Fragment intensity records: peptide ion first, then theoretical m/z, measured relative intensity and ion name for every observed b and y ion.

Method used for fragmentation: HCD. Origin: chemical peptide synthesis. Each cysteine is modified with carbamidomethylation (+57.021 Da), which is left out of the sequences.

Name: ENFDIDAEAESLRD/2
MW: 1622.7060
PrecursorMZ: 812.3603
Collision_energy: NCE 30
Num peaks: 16
244.093 34 b2
290.146 7 y2
391.161 6 b3
403.230 5 y3
490.262 21 y4
506.188 15 b4
619.305 16 y5
690.342 36 y6
734.299 2 b6
805.336 1 b7
819.384 30 y7
890.421 44 y8
1005.448 100 y9
1118.532 28 y10
1233.559 34 y11
1380.628 15 y12

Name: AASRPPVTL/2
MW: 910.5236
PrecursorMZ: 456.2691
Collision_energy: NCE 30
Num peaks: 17
132.102 34 y1
143.081 19 b2
230.114 1 b3
233.150 78 y2
242.137 19 b5(2+)
290.664 17 b6(2+)
340.198 5 b7(2+)
386.215 28 b4
390.722 12 b8(2+)
429.271 1 y4
483.267 3 b5
526.324 15 y5
679.389 100 b7
682.425 3 y6
769.457 47 y7
780.436 32 b8
840.494 7 y8

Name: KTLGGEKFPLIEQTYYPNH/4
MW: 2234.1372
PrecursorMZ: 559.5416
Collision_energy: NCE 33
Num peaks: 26
156.077 67 y1
184.090 5 y3(2+)
230.150 5 b2
265.622 4 y4(2+)
270.120 18 y2
343.234 3 b3
347.153 2 y5(2+)
367.172 100 y3
431.245 8 b8(2+)
457.277 2 b5
479.771 8 b9(2+)
530.236 45 y4
536.313 39 b10(2+)
569.310 1 b15(3+)
586.320 8 b6
592.856 21 b11(2+)
657.377 9 b12(2+)
693.299 11 y5
714.414 6 b7
721.406 7 b13(2+)
771.930 4 b14(2+)
794.347 7 y6
861.483 7 b8
922.405 1 y7
1071.620 3 b10
1184.704 2 b11

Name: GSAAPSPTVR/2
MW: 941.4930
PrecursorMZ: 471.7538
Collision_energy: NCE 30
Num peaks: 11
145.061 3 b2
175.119 4 y1
216.098 19 b3
287.135 9 b4
328.690 23 y6(2+)
364.208 2 y7(2+)
472.288 13 y4
559.320 7 y5
656.373 100 y6
727.410 6 y7
798.447 3 y8

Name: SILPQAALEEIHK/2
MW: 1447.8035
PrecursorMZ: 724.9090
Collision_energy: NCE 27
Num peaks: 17
147.113 1 y1
201.123 24 b2
284.172 3 y2
314.207 7 b3
397.256 1 y3
519.783 1 y9(2+)
526.298 2 y4
568.309 100 y10(2+)
610.356 1 b6
624.851 23 y11(2+)
655.341 3 y5
768.425 4 y6
839.462 6 y7
910.499 9 y8
1038.558 2 y9
1135.611 31 y10
1248.695 2 y11

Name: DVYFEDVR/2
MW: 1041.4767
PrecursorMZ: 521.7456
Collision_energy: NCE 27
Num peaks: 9
175.119 4 y1
215.103 33 b2
274.187 34 y2
378.166 9 b3
389.214 8 y3
414.698 18 y6(2+)
518.257 38 y4
665.325 67 y5
828.389 100 y6

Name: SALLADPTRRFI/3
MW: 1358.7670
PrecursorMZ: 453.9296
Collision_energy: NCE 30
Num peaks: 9
132.102 5 y1
159.076 21 b2
272.160 9 b3
395.240 98 y6(2+)
452.754 4 y7(2+)
488.272 60 y8(2+)
544.814 100 y9(2+)
601.356 89 y10(2+)
636.875 11 y11(2+)